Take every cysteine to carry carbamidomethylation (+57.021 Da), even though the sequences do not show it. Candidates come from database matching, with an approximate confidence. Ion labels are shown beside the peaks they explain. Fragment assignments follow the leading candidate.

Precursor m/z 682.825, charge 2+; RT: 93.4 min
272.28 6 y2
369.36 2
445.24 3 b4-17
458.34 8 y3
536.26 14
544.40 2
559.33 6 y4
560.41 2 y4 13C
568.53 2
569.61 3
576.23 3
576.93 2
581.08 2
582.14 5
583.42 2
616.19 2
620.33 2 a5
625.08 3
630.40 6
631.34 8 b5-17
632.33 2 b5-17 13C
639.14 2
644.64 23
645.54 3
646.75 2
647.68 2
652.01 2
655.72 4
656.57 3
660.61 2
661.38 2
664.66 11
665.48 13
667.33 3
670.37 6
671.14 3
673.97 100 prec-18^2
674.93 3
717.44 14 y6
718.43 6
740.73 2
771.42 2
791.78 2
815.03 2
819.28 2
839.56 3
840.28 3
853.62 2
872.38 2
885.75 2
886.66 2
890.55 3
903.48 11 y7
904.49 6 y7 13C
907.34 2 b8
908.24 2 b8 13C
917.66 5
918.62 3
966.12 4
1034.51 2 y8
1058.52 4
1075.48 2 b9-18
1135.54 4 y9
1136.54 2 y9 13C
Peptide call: QTTMWSATWPR
Chance of being right: 99%
PTMs: none
Molecular formula: C61H89N17O17S
Monoisotopic mass: 1363.6343 Da
Intensity explained: 51%
Bonds covered: 7 of 10
Measured neutral mass: 1363.635 Da
Order taken from the database: Q1-T2, S6-A7, P10-R11

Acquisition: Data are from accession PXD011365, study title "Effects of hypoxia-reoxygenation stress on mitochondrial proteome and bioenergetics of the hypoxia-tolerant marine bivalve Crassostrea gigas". Species sampled: Magallana gigas. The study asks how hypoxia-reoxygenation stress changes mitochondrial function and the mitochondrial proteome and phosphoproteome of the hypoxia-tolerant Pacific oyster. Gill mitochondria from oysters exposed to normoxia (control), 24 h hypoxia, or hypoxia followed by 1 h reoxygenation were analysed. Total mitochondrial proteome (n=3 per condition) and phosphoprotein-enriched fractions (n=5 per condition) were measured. Experimental condition: material: gill mitochondria; extract: phosphoprotein-enriched mitochondrial proteins. The digestion used trypsin. The method of fragmentation was CID. Fragment m/z values are accurate only to about 0.5.